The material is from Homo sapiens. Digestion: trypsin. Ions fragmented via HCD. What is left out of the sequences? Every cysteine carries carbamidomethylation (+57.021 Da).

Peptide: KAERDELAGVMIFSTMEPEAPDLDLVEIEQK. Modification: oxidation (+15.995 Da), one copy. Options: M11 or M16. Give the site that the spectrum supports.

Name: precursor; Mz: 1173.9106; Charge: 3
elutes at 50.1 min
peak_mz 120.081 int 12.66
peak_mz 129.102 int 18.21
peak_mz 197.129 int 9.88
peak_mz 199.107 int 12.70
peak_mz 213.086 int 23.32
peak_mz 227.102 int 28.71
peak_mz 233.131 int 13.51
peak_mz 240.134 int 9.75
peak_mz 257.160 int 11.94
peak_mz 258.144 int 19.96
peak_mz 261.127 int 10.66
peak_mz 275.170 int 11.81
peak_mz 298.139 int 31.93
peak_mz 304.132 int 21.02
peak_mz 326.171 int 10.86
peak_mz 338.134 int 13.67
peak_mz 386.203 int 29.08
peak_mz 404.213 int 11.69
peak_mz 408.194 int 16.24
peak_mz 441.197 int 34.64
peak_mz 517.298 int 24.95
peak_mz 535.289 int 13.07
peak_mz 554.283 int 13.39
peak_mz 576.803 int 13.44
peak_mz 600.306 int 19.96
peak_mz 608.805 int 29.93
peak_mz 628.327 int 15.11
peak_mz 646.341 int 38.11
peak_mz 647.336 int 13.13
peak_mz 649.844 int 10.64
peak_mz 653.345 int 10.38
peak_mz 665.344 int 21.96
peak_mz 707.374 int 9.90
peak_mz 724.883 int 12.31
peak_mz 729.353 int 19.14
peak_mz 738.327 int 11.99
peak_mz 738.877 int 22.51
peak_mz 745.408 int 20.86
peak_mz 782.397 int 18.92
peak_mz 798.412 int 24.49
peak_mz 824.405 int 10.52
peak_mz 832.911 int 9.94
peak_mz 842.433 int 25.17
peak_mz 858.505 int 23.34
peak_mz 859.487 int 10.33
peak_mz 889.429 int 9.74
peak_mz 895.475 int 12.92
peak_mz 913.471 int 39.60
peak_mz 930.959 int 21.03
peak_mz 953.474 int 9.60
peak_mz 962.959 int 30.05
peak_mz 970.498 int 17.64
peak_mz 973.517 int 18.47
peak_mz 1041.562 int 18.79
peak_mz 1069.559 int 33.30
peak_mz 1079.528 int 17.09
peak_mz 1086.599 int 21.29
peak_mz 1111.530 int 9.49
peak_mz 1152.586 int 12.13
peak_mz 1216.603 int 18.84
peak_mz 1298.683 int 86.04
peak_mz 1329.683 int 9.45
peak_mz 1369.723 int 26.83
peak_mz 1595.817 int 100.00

b11++ at 608.805, b12++ at 665.344 and b13++ at 738.877 will fit M11 but will not fit M16. site: M11 | peptide: KAERDELAGVM(ox)IFSTMEPEAPDLDLVEIEQK.

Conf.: 99%
Explained peaks:
y2: 275.17
y3: 404.21
y4: 517.30
y5: 646.34
y6: 745.41
y7: 858.51
y8: 973.52
y9: 1086.60
y11: 1298.68
y11++: 649.84
y12: 1369.72
y14: 1595.82
y14++: 798.41
y20++: 1152.59
b5: 600.31
b6: 729.35
b7: 842.43
b8: 913.47
b9: 970.50
b10: 1069.56
b10++: 535.29
b11: 1216.60
b11++: 608.81
b12: 1329.68
b12++: 665.34
b13++: 738.88
b14++: 782.40
b15++: 832.91
b17++: 962.96
b20++: 1111.53
y1-H2O: 129.10
y2-H2O: 257.16
y2-NH3: 258.14
y3-H2O: 386.20
y5-H2O: 628.33
b8-H2O: 895.48
b9-NH3: 953.47
b15-NH3++: 824.41
b16-H2O++: 889.43
a10: 1041.56
int(EP-CO): 199.11
int(PD): 213.09
int(EP): 227.10
int(M(ox)I-CO): 233.13
int(M(ox)I): 261.13
int(PEA): 298.14
int(GVM(ox)): 304.13
int(PDL): 326.17
int(M(ox)IF): 408.19
int(PDLD): 441.20
int(PDLDL): 554.28
immonium F: 120.08